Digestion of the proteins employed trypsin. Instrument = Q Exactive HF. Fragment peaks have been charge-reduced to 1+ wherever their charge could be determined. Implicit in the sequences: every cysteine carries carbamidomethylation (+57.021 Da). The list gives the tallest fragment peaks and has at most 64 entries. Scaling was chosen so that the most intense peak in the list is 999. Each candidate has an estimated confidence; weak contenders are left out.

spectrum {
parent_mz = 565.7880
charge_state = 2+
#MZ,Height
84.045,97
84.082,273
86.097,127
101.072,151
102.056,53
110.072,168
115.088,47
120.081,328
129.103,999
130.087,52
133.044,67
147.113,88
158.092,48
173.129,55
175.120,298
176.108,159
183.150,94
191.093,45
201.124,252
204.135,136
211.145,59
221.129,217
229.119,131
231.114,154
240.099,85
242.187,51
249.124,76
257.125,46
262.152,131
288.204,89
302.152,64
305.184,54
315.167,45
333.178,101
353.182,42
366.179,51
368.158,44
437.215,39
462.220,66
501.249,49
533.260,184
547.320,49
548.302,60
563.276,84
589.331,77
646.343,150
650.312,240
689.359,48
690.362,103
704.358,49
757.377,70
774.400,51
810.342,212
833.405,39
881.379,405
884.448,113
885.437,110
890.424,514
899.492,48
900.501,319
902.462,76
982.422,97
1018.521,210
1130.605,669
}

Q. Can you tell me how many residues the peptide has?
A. Length: 10 residues.

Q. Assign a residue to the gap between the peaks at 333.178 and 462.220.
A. A residue mass of 129.043, that of glutamate (E), matches the observed gap of 129.042.

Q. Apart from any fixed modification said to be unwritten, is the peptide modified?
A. No.

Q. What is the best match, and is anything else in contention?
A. VEQQLAEEGK, probability 99%

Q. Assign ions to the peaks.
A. 84.045 -> imm(E-H2O), 84.082 -> imm(K-NH3), 86.097 -> imm(L/I), 101.072 -> imm(Q), 102.056 -> imm(E), 129.103 -> y1-H2O, 130.087 -> y1-NH3, 147.113 -> y1, 201.124 -> a2, 204.135 -> y2, 229.119 -> b2, 315.167 -> y3-H2O, 333.178 -> y3, 462.220 -> y4, 533.260 -> y5, 646.343 -> y6, 757.377 -> y7-NH3, 774.400 -> y7, 884.448 -> y8-H2O, 885.437 -> y8-NH3, 902.462 -> y8

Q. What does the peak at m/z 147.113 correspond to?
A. m/z 147.113, ion y1, the last residue (K), charge 1+.

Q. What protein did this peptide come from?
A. Valine--tRNA ligase (valS, A0ABY3Z8G7), residues 110 to 119.

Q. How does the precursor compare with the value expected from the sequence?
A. Calculation gives m/z 565.7880, hence an error of -0.1 ppm.